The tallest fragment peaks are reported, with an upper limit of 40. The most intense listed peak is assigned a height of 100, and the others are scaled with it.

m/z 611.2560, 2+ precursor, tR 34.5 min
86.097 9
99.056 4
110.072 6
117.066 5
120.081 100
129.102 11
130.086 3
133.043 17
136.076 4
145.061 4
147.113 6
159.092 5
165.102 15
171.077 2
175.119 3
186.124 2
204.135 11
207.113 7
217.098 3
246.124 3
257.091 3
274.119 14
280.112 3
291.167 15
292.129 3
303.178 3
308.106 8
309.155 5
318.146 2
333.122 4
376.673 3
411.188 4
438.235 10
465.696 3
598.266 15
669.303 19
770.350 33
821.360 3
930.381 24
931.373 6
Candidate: GSFC[+57.0215]TAC[+57.0215]FSGK - confident
PTMs: carbamidomethylation on C4 and carbamidomethylation on C7 | Molecular formula: C51H76N14O17S2 | Theoretical neutral mass: 1220.4954 Da | Explained intensity: 78% | Source protein: Amidophosphoribosyltransferase (purF, Q1DDB0) | Taxon: Myxococcus xanthus | Neutral mass: 1220.497 Da | Order taken from the database: G1-S2
Annotated peaks: 147.113 y(1) +K | 204.135 y(2) +G | 291.167 y(3) +S | 438.235 y(4) +F | 598.266 y(5) +C[+57.0215] | 669.303 y(6) +A | 770.350 y(7) +T | 930.381 y(8) +C[+57.0215] | 465.696 y(8)(2+) | 145.061 b(2) +GS | 292.129 b(3) +F | 129.102 y(1)-H2O | 130.086 y(1)-NH3 | 186.124 y(2)-H2O | 376.673 y(7)-H2O(2+) | 274.119 b(3)-H2O | 117.066 a(2) | 280.112 int(FC[+57.0215]-CO) | 308.106 int(FC[+57.0215]) | 333.122 int(C[+57.0215]TA) | 120.081 immonium F | 133.043 immonium C(cam)

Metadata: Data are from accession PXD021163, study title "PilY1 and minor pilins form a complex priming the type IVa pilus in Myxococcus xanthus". The sample under study is from Myxococcus xanthus DK 1622. Conditions of this sample: strain: DK1622 derivative. The protease used was trypsin. Spectrometer: Q Exactive.